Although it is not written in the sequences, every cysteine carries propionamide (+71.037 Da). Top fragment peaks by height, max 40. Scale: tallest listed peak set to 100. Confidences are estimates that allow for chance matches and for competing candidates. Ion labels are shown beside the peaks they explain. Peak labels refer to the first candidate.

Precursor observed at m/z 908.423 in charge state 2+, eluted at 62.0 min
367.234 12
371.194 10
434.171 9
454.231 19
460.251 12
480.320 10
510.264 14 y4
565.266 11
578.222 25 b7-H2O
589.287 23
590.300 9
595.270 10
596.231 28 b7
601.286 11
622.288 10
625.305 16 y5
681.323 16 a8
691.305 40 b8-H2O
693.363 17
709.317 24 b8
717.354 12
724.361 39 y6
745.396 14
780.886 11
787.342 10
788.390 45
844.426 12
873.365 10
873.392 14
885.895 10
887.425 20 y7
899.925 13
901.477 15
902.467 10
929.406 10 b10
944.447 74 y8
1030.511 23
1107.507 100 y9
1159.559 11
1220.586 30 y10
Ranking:
* GGSGSSYIYGYVDATYR - 90%
PTMs: none
Calculated mass: 1814.8111 Da
Intensity explained: 54%
Bond coverage: 7 of 16
Source protein: Proteasome subunit beta type-6 (PSMB6, P28072)
Specificity: one end was not made by the enzyme

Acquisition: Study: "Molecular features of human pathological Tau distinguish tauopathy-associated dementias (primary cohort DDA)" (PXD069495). The biological material was derived from Homo sapiens. Recorded for this sample: material: cerebral cortex; clinical group: Alzheimer disease; extract: sarkosyl-insoluble fraction. Digested with trypsin. Mass spectrometer: timsTOF Pro.